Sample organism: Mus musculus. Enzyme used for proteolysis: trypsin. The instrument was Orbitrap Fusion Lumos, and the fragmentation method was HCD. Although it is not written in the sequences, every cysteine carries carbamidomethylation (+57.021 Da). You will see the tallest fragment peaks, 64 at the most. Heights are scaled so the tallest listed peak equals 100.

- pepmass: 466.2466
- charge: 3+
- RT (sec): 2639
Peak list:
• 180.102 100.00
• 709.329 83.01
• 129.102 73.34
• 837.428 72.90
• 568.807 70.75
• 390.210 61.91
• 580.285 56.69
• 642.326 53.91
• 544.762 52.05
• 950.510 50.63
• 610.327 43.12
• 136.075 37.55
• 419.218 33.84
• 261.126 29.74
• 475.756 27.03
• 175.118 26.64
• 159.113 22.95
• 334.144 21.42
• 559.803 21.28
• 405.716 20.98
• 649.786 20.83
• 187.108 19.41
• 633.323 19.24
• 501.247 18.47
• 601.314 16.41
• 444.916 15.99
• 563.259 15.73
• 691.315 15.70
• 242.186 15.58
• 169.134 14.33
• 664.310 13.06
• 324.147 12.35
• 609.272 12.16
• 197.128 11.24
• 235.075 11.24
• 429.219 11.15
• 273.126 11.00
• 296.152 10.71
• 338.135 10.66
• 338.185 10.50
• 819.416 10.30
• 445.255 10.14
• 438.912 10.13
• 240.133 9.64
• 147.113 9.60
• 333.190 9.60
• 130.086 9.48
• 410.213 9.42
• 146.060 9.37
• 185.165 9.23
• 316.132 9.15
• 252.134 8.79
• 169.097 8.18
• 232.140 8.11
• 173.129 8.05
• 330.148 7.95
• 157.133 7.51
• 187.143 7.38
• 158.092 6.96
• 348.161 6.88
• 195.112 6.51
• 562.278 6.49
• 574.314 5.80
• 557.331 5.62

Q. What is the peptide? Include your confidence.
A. {"IM[Oxidation]SVIKEW[Trp->Kynurenin]GTGR": "90%"}

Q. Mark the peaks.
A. {"175.118": "y1", "232.140": "y2", "333.190": "y3", "390.210": "y4", "580.285": "y5", "709.329": "y6", "837.428": "y7", "419.218": "y7^2+", "950.510": "y8", "475.756": "y8^2+", "568.807": "y10^2+", "642.326": "y11^2+", "261.126": "b2", "348.161": "b3", "158.092": "y1-NH3", "562.278": "y5-H2O", "563.259": "y5-NH3", "691.315": "y6-H2O", "819.416": "y7-H2O", "410.213": "y7-H2O^2+", "559.803": "y10-H2O^2+", "610.327": "y11-CH4SO^2+", "633.323": "y11-H2O^2+", "197.128": "b2-CH4SO", "330.148": "b3-H2O", "429.219": "b4-H2O", "444.916": "p-CH4SO^3+", "159.113": "int SV-CO", "169.097": "int SV-H2O", "187.108": "int SV", "235.075": "int M[Oxidation]S", "242.186": "int IK", "316.132": "int M[Oxidation]SV-H2O", "334.144": "int M[Oxidation]SV"}